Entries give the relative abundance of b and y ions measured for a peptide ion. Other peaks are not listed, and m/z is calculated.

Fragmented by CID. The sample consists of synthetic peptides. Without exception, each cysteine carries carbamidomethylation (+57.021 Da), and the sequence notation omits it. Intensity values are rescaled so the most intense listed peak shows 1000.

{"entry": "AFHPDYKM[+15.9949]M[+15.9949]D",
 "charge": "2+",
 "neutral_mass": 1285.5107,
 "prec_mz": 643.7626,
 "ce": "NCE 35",
 "peak_list": [[281.08,15,"y2"],[356.17,478,"b3"],[428.12,60,"y3"],[466.18,45,"y7^2"],[503.73,45,"b8^2"],[534.71,522,"y8^2"],[556.21,30,"y4"],[568.25,134,"b5"],[577.24,75,"b9^2"],[608.24,30,"y9^2"],[719.27,149,"y5"],[731.31,30,"b6"],[834.30,45,"y6"],[859.41,90,"b7"],[931.35,1000,"y7"],[1006.45,15,"b8"]]}

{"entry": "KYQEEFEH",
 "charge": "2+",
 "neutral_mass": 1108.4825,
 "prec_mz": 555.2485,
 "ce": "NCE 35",
 "peak_list": [[156.08,20,"y1"],[275.14,20,"b4^2"],[285.12,40,"y2"],[292.17,180,"b2"],[345.64,110,"y5^2"],[409.67,30,"y6^2"],[420.22,30,"b3"],[432.19,100,"y3"],[491.20,1000,"y7^2"],[549.27,30,"b4"],[561.23,10,"y4"],[678.31,50,"b5"],[690.27,140,"y5"],[818.33,130,"y6"],[825.38,50,"b6"],[954.42,370,"b7"],[981.39,450,"y7"]]}

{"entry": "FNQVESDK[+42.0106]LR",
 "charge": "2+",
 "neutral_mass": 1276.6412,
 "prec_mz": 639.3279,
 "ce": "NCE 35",
 "peak_list": [[262.12,100,"b2"],[288.20,70,"y2"],[330.69,20,"y5^2"],[390.18,190,"b3"],[395.21,20,"y6^2"],[444.74,100,"y7^2"],[458.31,120,"y3"],[489.25,250,"b4"],[495.73,40,"b8^2"],[508.77,340,"y8^2"],[552.27,50,"b9^2"],[565.79,150,"y9^2"],[573.34,230,"y4"],[618.29,490,"b5"],[660.37,460,"y5"],[705.32,50,"b6"],[789.41,1000,"y6"],[820.35,60,"b7"],[888.48,490,"y7"],[990.45,40,"b8"],[1016.54,190,"y8"],[1103.54,200,"b9"]]}

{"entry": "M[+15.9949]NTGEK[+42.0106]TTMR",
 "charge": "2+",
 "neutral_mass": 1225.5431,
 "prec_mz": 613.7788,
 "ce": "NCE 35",
 "peak_list": [[175.12,40,"y1"],[262.09,510,"b2"],[306.16,150,"y2"],[339.68,20,"y5^2"],[363.13,250,"b3"],[404.21,20,"y6^2"],[407.21,310,"y3"],[410.68,10,"b7^2"],[420.15,50,"b4"],[432.72,10,"y7^2"],[461.20,10,"b8^2"],[483.24,120,"y8^2"],[508.25,600,"y4"],[526.72,50,"b9^2"],[540.26,30,"y9^2"],[549.20,210,"b5"],[678.36,520,"y5"],[719.30,110,"b6"],[807.40,180,"y6"],[820.35,60,"b7"],[864.42,1000,"y7"],[921.40,30,"b8"],[965.47,490,"y8"],[1052.44,60,"b9"],[1079.52,40,"y9"]]}

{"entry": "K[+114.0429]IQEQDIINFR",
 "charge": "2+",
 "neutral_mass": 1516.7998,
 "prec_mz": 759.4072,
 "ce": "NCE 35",
 "peak_list": [[322.19,130,"y2"],[356.23,320,"b2"],[371.20,380,"b5^2"],[389.22,140,"y6^2"],[428.71,10,"b6^2"],[436.23,580,"y3"],[484.29,410,"b3"],[485.25,50,"b7^2"],[549.31,560,"y4"],[598.82,10,"b9^2"],[613.33,180,"b4"],[662.40,380,"y5"],[672.35,30,"b10^2"],[741.39,990,"b5"],[777.43,290,"y6"],[856.42,190,"b6"],[905.48,310,"y7"],[969.50,260,"b7"],[1034.53,460,"y8"],[1082.58,420,"b8"],[1162.59,1000,"y9"],[1196.63,80,"b9"],[1275.67,20,"y10"],[1343.70,80,"b10"]]}